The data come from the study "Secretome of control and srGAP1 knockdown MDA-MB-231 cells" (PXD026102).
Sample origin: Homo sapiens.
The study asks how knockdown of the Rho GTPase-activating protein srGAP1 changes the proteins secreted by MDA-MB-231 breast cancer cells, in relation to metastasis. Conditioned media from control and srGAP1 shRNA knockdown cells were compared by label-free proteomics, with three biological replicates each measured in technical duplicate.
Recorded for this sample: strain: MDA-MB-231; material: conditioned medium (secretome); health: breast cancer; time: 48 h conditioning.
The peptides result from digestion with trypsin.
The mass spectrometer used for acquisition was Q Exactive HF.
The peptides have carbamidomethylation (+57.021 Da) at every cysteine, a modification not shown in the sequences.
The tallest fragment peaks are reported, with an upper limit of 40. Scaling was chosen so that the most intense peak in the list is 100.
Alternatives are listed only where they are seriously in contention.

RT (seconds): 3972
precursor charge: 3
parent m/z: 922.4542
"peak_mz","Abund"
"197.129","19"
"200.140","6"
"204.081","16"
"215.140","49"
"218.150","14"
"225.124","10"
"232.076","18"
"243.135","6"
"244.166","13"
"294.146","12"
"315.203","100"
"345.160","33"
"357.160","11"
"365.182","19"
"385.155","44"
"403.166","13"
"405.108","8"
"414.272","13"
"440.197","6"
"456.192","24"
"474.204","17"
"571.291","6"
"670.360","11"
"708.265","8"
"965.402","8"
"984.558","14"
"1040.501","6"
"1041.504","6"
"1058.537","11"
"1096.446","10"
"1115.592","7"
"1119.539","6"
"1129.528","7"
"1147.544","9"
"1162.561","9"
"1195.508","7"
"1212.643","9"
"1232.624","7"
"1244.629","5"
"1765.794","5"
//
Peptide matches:
#1 EICALVGFCDEVKEMPMQTLVPAK, probability 90%
PTMs: only the fixed ones | Elemental formula: C120H197N29O37S4 | Calculated monoisotopic mass: 2764.3308 Da | Precursor error: +3.6 ppm | Intensity explained: 74% | Cleavages seen: 9 of 23 | Protein match: Prosaposin (PSAP, P07602) | Protein's organism: Homo sapiens | Measured neutral mass: 2764.341 Da | Order not fixed by the main ion series: E1-I2, L5-V6, G7-E14, P16-L20, A23-K24
Ions assigned: y2 = 218.150 | y3 = 315.203 | y4 = 414.272 | y9 = 984.558 | y10 = 1115.592 | y18^2 = 1040.501 | b2 = 243.135 | b3 = 403.166 | b4 = 474.204 | y2-H2O = 200.140 | b2-H2O = 225.124 | b3-H2O = 385.155 | b4-H2O = 456.192 | a2 = 215.140 | VP internal = 197.129 | CA-CO internal = 204.081 | CA internal = 232.076 | ICA internal = 345.160 | PMQ internal = 357.160 | CDE internal = 405.108 | PMQTL internal = 571.291 | PMQTLV internal = 670.360